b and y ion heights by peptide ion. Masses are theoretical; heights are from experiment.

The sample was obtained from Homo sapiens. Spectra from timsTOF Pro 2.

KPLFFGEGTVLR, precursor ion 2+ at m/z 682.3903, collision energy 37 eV
[674.3832,100] <y6>|[1138.6255,69] <y10>|[387.2714,64] <y3>|[1025.5415,61] <y9>|[690.3973,55] <b6>
[1235.6783,52] <y11>|[633.3759,50] <b5>|[339.2391,48] <b3>|[486.3075,45] <b4>|[878.4730,45] <y8>
[731.4046,43] <y7>|[226.1550,42] <b2>|[288.2030,38] <y2>|[545.3406,29] <y5>|[1076.5775,23] <b10>
[819.4399,18] <b7>

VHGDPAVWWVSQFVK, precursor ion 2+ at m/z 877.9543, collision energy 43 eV
[1362.6589,100] <b12>|[409.1830,97] <b4>|[608.3402,85] <y5>|[1346.7256,79] <y11>|[393.2496,68] <y3>
[1048.4999,67] <b9>|[1509.7274,65] <b13>|[577.2729,64] <b6>|[893.4880,57] <y7>|[1249.6729,56] <y10>
[1079.5673,46] <y8>|[862.4206,40] <b8>|[676.3413,38] <b7>|[521.3082,35] <y4>|[1461.7526,26] <y12>

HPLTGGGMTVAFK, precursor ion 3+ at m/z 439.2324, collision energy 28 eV
[365.2183,100] <y3>|[235.1190,73] <b2>|[464.2867,66] <y4>|[565.3344,56] <y5>|[852.4033,50] <b9>

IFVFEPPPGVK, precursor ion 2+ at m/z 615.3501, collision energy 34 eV
[594.3610,100] <y6>|[360.2282,66] <b3>|[870.4720,65] <y8>|[400.2554,51] <y4>|[261.1598,40] <b2>
[497.3082,39] <y5>|[969.5404,38] <y9>|[507.2966,37] <b4>|[723.4036,24] <y7>|[636.3392,22] <b5>
[1116.6088,21] <y10>

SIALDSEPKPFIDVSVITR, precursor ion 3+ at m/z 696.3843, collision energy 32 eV
[674.4196,100] <y6>|[944.0148,71] <y17^2>|[908.4962,68] <y16^2>|[500.2715,50] <b5>|[637.8770,41] <y11^2>
[794.4407,39] <y14^2>|[851.9542,39] <y15^2>|[789.4465,38] <y7>|[573.8295,37] <y10^2>|[272.1605,36] <b3>
[395.2269,35] <y7^2>|[471.2505,34] <b9^2>|[575.3511,32] <y5>|[1000.5568,31] <y18^2>|[902.5306,29] <y8>
[587.3035,27] <b6>|[488.3191,26] <y4>|[686.4034,26] <y12^2>|[201.1234,25] <b2>|[389.2507,23] <y3>
[707.3666,23] <b13^2>|[756.9009,22] <b14^2>|[1185.6150,19] <b11>|[813.3989,16] <b8>|[941.4938,16] <b9>
[385.2445,15] <b4>|[716.3461,13] <b7>|[1371.7994,11] <y12>|[750.9247,11] <y13^2>|[1146.6517,8] <y10>
[1298.6991,6] <b12>|[1413.7261,6] <b13>|[1049.5990,3] <y9>

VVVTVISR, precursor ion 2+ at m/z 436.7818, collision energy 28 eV
[674.4196,100] <y6>|[575.3511,26] <y5>|[262.1510,13] <y2>|[199.1441,13] <b2>|[474.3035,13] <y4>
[375.2350,12] <y3>|[773.4880,7] <y7>

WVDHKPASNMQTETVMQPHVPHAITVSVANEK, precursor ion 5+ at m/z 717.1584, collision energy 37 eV
[862.9067,100] <b15^2>|[863.9654,97] <y16^2>|[992.4562,88] <b17^2>|[813.3725,86] <b14^2>|[633.3461,85] <y12^2>
[847.4520,85] <y8>|[762.8486,84] <b13^2>|[799.9361,79] <y15^2>|[666.3358,76] <b5>|[921.4577,76] <b8>
[647.8035,74] <b11^2>|[401.1819,69] <b3>|[698.3273,69] <b12^2>|[583.7742,66] <b10^2>|[560.3038,61] <y5>
[929.4857,61] <y17^2>|[763.3886,55] <b6>|[647.3359,54] <y6>|[1265.6848,51] <y12>|[1094.0649,48] <y20^2>
[746.4043,45] <y7>|[461.2325,43] <b8^2>|[1166.5411,38] <b10>|[538.2408,37] <b4>|[461.2354,35] <y4>
[834.4257,32] <b7>|[960.5360,31] <y9>|[390.1983,20] <y3>

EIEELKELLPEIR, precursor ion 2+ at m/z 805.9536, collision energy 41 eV
[514.2984,100] <y4>|[501.2191,58] <b4>|[869.5091,53] <y7>|[997.6041,39] <y8>|[243.1339,38] <b2>
[627.3824,37] <y5>|[372.1765,32] <b3>|[1110.6881,30] <y9>|[984.5248,27] <b8>|[417.2456,25] <y3>
[740.4665,22] <y6>|[742.3981,20] <b6>|[1097.6089,20] <b9>|[288.2030,19] <y2>|[1323.7042,18] <b11>
[871.4407,16] <b7>|[1368.7733,11] <y11>|[614.3032,11] <b5>|[1239.7307,6] <y10>

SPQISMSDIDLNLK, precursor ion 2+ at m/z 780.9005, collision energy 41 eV
[1135.5664,100] <y10>|[426.2347,43] <b4>|[917.4938,42] <y8>|[313.1506,40] <b3>|[513.2667,38] <b5>
[830.4618,28] <y7>|[602.3508,27] <y5>|[374.2398,26] <y3>|[1048.5343,24] <y9>|[487.3239,20] <y4>
[1248.6504,14] <y11>|[644.3073,14] <b6>|[846.3662,14] <b8>|[1074.4772,13] <b10>|[715.4349,12] <y6>
[1301.6042,12] <b12>|[260.1969,11] <y2>|[731.3392,7] <b7>|[1376.7090,5] <y12>|[1187.5613,4] <b11>
[959.4503,4] <b9>

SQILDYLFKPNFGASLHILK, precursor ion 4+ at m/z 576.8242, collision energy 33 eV
[216.0979,100] <b2>|[1196.6786,74] <y11>|[932.0118,71] <y16^2>|[510.3398,60] <y4>|[736.4246,57] <y13^2>
[598.8430,49] <y11^2>|[355.7316,48] <y6^2>|[329.1819,48] <b3>|[662.8904,46] <y12^2>|[623.4239,39] <y5>
[874.4984,32] <y15^2>|[1099.6259,27] <y10>|[792.9667,25] <y14^2>|[838.5145,25] <y8>|[781.4930,23] <y7>
[710.4559,22] <y6>|[260.1969,21] <y2>|[442.2660,21] <b4>|[557.2930,18] <b5>|[373.2809,16] <y3>
[985.5829,14] <y9>|[1324.7736,9] <y12>|[833.4404,4] <b7>|[1471.8420,4] <y13>